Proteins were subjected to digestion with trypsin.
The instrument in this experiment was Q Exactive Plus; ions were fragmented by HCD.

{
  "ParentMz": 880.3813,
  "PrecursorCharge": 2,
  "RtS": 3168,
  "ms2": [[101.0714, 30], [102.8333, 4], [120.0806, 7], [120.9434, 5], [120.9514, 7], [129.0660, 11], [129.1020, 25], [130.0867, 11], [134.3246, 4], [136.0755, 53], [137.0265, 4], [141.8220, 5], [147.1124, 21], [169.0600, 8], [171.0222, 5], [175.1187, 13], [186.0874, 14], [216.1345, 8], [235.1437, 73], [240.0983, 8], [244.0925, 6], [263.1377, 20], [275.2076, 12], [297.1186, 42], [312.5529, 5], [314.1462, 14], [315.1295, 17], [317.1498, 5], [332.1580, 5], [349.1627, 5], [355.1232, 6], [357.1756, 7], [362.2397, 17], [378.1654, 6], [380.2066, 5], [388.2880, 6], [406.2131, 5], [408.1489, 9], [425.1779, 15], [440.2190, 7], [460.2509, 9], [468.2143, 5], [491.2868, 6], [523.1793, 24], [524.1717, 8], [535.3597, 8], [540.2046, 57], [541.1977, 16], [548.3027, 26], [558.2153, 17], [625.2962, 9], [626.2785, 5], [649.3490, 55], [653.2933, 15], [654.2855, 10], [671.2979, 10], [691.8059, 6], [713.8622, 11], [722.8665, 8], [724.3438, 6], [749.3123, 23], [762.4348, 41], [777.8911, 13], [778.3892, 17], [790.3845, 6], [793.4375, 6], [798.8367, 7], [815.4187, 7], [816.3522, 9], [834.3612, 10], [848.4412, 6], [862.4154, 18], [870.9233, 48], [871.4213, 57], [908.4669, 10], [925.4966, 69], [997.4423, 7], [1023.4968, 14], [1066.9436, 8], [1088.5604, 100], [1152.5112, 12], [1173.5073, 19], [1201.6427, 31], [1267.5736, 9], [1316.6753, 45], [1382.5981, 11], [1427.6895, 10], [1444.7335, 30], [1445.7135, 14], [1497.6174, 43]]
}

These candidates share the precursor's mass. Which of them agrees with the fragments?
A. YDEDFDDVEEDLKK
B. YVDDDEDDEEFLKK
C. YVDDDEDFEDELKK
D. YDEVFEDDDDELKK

Result: B, YVDDDEDDEEFLKK.

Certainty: 0.99
Peak identities: a2 (235.1437), Y immonium (136.0755), y12 (1497.6174), y1-H2O (129.1020), y12++ (749.3123), y1 (147.1124), b2 (263.1377), y8 (1023.4968), y2 (275.2076), y11 (1382.5981), y1-NH3 (130.0867), y7 (908.4669), y10 (1267.5736), y4 (535.3597), F immonium (120.0806), y13++ (798.8367), y6 (793.4375), y11++ (691.8059), b3 (378.1654), y3 (388.2880)